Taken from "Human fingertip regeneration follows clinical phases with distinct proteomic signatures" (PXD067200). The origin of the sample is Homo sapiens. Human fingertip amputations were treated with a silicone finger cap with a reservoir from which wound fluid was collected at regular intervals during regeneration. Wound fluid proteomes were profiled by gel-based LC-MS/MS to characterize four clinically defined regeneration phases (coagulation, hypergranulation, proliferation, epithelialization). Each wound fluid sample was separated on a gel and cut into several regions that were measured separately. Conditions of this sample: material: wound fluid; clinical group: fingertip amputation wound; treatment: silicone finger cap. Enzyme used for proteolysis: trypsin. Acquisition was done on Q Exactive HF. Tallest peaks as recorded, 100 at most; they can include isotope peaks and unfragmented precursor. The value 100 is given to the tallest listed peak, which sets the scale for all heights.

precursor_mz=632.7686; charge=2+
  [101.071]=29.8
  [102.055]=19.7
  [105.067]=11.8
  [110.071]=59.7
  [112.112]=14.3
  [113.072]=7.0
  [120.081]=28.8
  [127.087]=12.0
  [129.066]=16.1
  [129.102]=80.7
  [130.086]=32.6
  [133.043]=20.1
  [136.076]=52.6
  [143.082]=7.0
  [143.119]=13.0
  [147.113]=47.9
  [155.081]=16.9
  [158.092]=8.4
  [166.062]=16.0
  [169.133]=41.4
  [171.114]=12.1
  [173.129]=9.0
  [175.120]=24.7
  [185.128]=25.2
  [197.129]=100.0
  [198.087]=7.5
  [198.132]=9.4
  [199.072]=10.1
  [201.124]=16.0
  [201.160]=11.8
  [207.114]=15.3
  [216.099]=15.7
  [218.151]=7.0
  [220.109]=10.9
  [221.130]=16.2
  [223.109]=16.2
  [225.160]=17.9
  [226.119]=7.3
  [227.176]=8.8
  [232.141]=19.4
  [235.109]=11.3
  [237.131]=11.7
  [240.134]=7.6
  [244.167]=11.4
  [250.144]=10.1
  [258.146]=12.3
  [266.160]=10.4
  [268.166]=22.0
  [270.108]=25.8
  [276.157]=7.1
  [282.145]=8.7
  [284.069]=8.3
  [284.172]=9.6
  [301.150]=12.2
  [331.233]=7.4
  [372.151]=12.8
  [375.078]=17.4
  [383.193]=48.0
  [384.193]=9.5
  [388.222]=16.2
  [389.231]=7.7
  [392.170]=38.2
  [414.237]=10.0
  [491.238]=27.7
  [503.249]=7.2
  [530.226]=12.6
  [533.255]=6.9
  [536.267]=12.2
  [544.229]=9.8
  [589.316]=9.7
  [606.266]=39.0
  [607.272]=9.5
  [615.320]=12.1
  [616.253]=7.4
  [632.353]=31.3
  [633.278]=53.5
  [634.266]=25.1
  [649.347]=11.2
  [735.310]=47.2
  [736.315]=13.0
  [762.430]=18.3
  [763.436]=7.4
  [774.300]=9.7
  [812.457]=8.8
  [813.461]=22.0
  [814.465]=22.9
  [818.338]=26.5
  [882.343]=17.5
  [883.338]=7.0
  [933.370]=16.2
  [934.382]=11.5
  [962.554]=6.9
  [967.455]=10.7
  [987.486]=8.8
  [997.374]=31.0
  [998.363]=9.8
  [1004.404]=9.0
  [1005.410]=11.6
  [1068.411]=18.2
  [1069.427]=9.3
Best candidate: (+26.02)-LGADM(+15.99)EDVC(+57.02)GR (fairly high, 90%)
Modifications: an acetaldehyde adduct on the N-terminus, oxidation on M5 and carbamidomethylation on C9; Monoisotopic mass: 1263.5224 Da; Precursor error: +0.2 ppm; Bond coverage: 9 of 10; Source protein: Apolipoprotein E (APOE, P02649); Position in protein: 122-132; Organism: Homo sapiens; Neutral mass: 1263.523 Da; Order not fixed by the main ion series: L1-G2
Matched peaks:
102.055	E immonium
112.112	a1
133.043	C(cam) immonium
158.092	y1-NH3
169.133	a2
175.120	y1
197.129	b2
198.132	b2 iso1
232.141	y2
268.166	b3
383.193	b4
384.193	b4 iso1
392.170	y3
491.238	y4
530.226	b5
606.266	y5
607.272	y5 iso1
735.310	y6
736.315	y6 iso1
774.300	b7
882.343	y7
933.370	y8-CH4SO
934.382	y8-CH4SO iso1
997.374	y8
1068.411	y9